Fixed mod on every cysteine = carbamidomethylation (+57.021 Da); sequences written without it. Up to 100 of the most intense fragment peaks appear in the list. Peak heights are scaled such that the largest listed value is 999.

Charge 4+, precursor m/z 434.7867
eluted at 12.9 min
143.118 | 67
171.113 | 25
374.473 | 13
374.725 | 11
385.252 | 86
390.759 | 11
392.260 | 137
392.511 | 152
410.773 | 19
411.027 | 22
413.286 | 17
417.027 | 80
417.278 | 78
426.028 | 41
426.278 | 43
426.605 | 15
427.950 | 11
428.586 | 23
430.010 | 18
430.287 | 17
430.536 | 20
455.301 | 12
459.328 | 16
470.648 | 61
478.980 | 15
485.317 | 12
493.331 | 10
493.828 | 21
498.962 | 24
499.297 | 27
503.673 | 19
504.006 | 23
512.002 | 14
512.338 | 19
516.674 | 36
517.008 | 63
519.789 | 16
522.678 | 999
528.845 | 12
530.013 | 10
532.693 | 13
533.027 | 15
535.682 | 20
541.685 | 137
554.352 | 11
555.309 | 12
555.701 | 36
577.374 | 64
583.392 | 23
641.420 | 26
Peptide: AVGVKKPAAKGAAKKKAL, probability 0.99
Modified residues: none | Calculated mass: 1735.1196 Da | Matched intensity: 77% | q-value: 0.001 | From protein: Large ribosomal subunit protein eL22 (CHLRE_07g357850v5, A8JI94) | Species: Chlamydomonas reinhardtii
Ion assignments: y16^3 (522.678); y16^4 isotope (392.511); y16^4 (392.260); y12^3 (385.252); y17^4 (417.027); y17^4 isotope (417.278); a2 (143.118); y12^2 (577.374); y14^3 (470.648); y17^3 (555.701); y13^2 (641.420); b2 (171.113); y15^3 isotope (504.006); b6 (583.392); b17^3 (535.682); precursor-18^4 isotope (430.536); b16^3 isotope (512.338); y15^3 (503.673); precursor-18^4 (430.287); int. GVKK (413.286); y4 (459.328); b14^3 (426.605); b16^3 (512.002); b5 (455.301); y11^2 (528.845); y13^3 (427.950); y10^2 (493.331)

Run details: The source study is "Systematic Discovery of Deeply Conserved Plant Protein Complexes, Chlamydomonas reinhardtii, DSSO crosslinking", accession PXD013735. The specimen is from Chlamydomonas reinhardtii. Sample details: run type: fraction series; strain: UTEX 90; material: whole-cell native extract; treatment: DSSO crosslinking (0.5 mM, 1 hour); extract: size exclusion chromatography fraction of native extract; fraction: SEC fraction 6. Digest: chymotrypsin. Fragmentation by CID; spectra measured on Orbitrap Fusion Lumos.